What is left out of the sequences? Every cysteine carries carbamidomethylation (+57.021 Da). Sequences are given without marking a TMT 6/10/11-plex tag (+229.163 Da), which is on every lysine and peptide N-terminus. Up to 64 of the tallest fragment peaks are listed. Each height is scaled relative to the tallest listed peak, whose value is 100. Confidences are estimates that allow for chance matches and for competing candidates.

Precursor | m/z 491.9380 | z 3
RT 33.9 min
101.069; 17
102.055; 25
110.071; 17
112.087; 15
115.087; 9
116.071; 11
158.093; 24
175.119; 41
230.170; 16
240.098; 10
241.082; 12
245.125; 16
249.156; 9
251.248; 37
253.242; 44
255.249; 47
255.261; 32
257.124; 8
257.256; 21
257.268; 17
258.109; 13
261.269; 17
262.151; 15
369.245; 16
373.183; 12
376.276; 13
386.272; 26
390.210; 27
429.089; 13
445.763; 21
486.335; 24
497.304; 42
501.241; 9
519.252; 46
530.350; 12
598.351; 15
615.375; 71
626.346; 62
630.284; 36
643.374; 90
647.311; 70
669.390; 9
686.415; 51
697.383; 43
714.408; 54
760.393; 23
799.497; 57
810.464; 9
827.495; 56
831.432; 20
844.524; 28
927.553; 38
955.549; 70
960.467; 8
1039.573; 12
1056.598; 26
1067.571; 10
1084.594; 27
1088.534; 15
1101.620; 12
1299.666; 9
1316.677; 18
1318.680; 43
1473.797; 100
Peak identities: {"175.119": "y(1)", "262.151": "y(2)", "390.210": "y(3)", "519.252": "y(4)", "647.311": "y(5)", "760.393": "y(6)", "831.432": "y(7)", "960.467": "y(8)", "1088.534": "y(9)", "386.272": "b(1)", "643.374": "b(3)", "714.408": "b(4)", "827.495": "b(5)", "955.549": "b(6)", "1084.594": "b(7)", "158.093": "y(1)-NH3", "245.125": "y(2)-NH3", "373.183": "y(3)-NH3", "501.241": "y(4)-H2O", "630.284": "y(5)-NH3", "497.304": "b(2)-NH3", "249.156": "b(2)-NH3(2+)", "626.346": "b(3)-NH3", "697.383": "b(4)-NH3", "810.464": "b(5)-NH3", "1067.571": "b(7)-NH3", "486.335": "a(2)", "615.375": "a(3)", "686.415": "a(4)", "799.497": "a(5)", "927.553": "a(6)", "1056.598": "a(7)", "1473.797": "precursor", "240.098": "int. QE-H2O", "258.109": "int. QE", "102.055": "immonium E", "112.087": "immonium R-NH3", "230.170": "intact tag"}
First choice: RQEALQEQSR
Confidence: high
Backbone bonds with an ion: 9 of 9

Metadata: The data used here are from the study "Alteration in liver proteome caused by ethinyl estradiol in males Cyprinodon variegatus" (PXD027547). The sample derives from Cyprinodon variegatus. Sample details: run type: fraction series; material: liver; sex: male; TMT mix: 5 ethinyl estradiol 100 ng/L pools and 5 solvent control (DMSO) pools; time: 7 days exposure. Protease: trypsin. Acquired on LTQ Orbitrap Elite.